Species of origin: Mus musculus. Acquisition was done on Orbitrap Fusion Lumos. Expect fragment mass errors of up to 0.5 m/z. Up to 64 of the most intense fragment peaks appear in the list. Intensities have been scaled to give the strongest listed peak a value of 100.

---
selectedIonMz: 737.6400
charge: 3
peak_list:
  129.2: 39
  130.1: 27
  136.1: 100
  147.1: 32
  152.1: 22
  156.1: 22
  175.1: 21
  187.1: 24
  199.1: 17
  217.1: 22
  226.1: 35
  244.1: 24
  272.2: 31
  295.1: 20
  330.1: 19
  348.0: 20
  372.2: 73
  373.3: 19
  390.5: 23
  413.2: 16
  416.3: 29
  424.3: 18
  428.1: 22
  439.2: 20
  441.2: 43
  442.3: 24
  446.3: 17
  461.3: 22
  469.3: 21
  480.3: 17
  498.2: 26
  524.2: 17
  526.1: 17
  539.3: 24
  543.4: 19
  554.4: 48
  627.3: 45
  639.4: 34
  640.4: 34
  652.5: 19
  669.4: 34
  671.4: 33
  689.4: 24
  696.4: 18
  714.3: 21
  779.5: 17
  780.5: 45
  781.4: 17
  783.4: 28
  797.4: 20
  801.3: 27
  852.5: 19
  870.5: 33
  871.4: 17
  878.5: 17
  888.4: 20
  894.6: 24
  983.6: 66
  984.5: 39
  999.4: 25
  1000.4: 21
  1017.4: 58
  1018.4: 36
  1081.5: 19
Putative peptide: SESHGESSSELGEQDLS(ph)PQK (confidence 99%)
Modifications: phosphorylation on S17; Chemical formula: C85H136N25O42P; Calculated monoisotopic mass: 2209.9012 Da; Precursor error: -1.4 ppm; Explained intensity: 49%; Taxon: Mus musculus; Order not fixed by the main ion series: S1-E2, S3-H4, G12-D15, P18-Q19
Ions assigned:
m/z 129.2: y(1)-18
m/z 147.1: y(1)
m/z 199.1: b(2)-18
m/z 217.1: b(2)
m/z 372.2: y(3)
m/z 373.3: y(3)+i
m/z 413.2: a(4)
m/z 441.2: b(4)
m/z 480.3: b(5)-18
m/z 498.2: b(5)
m/z 539.3: y(4)
m/z 554.4: y(5)-98
m/z 627.3: b(6)
m/z 652.5: y(5)
m/z 669.4: y(6)-98
m/z 714.3: b(7)
m/z 780.5: b(15)^2
m/z 783.4: b(8)-18
m/z 797.4: y(7)-98
m/z 801.3: b(8)
m/z 888.4: b(9)
m/z 983.6: y(9)-98
m/z 984.5: y(9)-98+i
m/z 999.4: b(10)-18
m/z 1017.4: b(10)
m/z 1018.4: b(10)+i
m/z 1081.5: y(9)